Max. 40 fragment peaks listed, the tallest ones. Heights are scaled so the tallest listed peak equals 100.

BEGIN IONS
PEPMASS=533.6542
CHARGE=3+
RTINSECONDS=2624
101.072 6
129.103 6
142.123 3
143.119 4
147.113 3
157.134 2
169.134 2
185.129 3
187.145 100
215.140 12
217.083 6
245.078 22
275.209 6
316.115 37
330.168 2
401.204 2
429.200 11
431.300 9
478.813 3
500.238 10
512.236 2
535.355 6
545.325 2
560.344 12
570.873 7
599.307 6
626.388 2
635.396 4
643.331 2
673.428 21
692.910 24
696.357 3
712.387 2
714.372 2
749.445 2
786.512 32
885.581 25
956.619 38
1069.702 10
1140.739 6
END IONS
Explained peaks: 129.103 = y1-H2O, 147.113 = y1, 157.134 = int. AL-CO, 185.129 = int. AL, 187.145 = a2, 215.140 = b2, 217.083 = int. DE-CO, 245.078 = int. DE, 275.209 = y2, 316.115 = int. DEA, 330.168 = b3, 429.200 = int. IDEA, 431.300 = y4, 478.813 = y9++, 512.236 = b5-H2O, 535.355 = y10++, 560.344 = y5, 570.873 = y11++, 626.388 = y12-H2O++, 635.396 = y12++, 643.331 = b6, 673.428 = y6, 692.910 = y13++, 696.357 = b7-H2O, 714.372 = b7, 749.445 = y14++, 786.512 = y7, 885.581 = y8, 956.619 = y9, 1069.702 = y10, 1140.739 = y11
Proposed peptide: TIDEALAVLLEGVKK
Confidence: near certain, 99%
Elemental formula: C72H127N17O23 | Error: +7.3 ppm | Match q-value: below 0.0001 | Neutral mass: 1597.941 Da

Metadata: The study's record names Nitratidesulfovibrio vulgaris str. Hildenborough and Methanococcus maripaludis S2. The sample: material: whole cells; medium: CCMA medium, anaerobic, 37 °C; time: stationary phase. The proteins underwent trypsin digestion. MS2 spectra: HCD, acquired on Orbitrap Exploris 480.